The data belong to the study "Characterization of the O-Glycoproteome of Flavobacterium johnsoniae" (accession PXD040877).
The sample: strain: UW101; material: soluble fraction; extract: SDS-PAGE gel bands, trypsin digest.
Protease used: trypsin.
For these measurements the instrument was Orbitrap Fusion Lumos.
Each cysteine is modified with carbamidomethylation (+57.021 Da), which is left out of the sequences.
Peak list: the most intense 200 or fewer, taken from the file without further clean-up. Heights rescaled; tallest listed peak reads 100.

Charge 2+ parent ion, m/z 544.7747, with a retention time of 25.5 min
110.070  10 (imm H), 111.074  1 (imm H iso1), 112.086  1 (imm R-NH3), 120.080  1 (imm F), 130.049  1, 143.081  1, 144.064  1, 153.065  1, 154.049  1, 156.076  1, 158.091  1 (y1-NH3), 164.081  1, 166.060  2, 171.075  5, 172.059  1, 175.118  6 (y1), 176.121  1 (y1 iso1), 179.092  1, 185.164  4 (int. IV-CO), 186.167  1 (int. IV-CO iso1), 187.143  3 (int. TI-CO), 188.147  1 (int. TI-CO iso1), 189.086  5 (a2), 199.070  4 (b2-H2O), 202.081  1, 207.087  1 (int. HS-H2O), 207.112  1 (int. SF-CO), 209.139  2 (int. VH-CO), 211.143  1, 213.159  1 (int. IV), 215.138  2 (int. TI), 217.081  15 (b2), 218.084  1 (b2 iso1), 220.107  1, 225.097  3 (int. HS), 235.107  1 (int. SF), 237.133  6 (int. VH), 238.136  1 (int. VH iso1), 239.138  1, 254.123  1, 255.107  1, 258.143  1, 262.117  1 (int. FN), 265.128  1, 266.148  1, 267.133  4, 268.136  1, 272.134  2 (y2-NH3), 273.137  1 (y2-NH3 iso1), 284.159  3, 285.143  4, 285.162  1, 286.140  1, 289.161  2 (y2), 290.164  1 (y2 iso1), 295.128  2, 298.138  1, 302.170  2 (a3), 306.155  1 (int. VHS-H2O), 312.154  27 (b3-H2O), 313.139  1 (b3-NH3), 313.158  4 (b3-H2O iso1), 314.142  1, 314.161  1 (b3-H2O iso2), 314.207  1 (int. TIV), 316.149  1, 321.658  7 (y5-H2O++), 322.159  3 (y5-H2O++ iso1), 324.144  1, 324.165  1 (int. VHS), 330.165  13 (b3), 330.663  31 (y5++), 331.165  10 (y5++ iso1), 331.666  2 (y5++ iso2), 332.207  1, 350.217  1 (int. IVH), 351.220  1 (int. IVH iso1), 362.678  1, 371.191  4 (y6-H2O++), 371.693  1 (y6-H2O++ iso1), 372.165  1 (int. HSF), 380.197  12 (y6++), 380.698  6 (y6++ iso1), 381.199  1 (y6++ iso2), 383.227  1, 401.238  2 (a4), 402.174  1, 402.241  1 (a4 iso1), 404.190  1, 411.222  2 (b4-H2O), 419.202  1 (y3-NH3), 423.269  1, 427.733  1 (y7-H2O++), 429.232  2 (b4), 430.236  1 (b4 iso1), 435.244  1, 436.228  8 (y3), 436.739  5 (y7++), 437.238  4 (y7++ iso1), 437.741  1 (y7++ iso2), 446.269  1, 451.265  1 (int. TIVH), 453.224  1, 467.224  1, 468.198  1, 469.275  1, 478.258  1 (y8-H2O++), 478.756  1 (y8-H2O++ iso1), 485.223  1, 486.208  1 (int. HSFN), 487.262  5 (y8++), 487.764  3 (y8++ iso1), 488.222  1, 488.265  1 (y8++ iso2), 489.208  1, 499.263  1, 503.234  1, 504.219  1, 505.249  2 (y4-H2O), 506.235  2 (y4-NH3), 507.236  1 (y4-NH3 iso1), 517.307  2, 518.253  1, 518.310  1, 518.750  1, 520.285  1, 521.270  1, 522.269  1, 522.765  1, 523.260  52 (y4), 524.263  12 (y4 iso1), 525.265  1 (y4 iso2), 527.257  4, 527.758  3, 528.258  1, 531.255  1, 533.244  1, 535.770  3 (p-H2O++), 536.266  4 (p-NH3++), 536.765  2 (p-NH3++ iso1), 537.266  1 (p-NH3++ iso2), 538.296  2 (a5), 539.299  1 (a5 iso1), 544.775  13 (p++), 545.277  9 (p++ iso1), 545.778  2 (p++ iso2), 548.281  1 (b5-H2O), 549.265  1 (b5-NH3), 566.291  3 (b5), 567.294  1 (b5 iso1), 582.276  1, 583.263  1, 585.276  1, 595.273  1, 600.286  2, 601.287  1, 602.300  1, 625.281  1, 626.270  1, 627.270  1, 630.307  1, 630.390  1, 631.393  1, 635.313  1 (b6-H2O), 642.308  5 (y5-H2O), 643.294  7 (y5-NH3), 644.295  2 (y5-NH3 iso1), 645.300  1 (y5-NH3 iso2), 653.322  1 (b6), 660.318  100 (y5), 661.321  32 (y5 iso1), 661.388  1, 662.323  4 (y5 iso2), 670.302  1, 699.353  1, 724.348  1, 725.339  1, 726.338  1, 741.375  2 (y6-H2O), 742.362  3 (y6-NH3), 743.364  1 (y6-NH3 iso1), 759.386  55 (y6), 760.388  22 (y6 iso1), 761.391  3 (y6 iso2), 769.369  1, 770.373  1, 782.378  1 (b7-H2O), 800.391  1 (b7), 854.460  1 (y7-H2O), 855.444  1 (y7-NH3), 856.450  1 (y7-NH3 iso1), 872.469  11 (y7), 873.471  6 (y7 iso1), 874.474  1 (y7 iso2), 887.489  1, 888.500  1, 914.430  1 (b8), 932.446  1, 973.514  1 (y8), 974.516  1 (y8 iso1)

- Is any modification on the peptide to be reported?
  Yes, record deamidation on N1.

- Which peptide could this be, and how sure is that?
  N(deam)TIVHSFNR 99%

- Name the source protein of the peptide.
  Aconitate hydratase A (Fjoh_1952, A5FII8), residues 451 to 459.